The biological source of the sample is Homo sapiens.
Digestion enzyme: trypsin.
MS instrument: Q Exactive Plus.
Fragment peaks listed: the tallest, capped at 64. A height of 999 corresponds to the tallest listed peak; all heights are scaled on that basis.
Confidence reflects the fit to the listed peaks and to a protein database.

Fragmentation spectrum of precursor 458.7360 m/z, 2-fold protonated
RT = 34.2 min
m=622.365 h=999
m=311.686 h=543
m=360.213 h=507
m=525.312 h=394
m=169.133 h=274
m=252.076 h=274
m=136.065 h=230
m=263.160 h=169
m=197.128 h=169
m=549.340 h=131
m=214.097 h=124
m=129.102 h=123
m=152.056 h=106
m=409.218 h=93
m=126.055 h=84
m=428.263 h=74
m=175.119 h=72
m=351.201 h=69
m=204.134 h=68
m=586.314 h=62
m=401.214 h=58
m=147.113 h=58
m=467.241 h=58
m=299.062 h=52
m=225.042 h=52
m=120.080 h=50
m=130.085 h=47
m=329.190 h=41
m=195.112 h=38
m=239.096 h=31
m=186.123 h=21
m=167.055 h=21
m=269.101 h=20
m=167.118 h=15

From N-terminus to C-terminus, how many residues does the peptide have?
Its length is 8 residues.

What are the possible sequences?
T[+79.9663]LPPPGVR (confidence 99%)

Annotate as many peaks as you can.
622.365,y6
311.686,y6 2+
525.312,y5
263.160,y5 2+
197.128,b2-H3PO4
428.263,y4
175.119,y1
351.201,internal-PPGV
195.112,internal-PP
167.118,internal-PP-CO

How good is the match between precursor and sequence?
Using the theoretical m/z of 458.7362, one obtains an error of -0.5 ppm.

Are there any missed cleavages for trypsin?
Zero.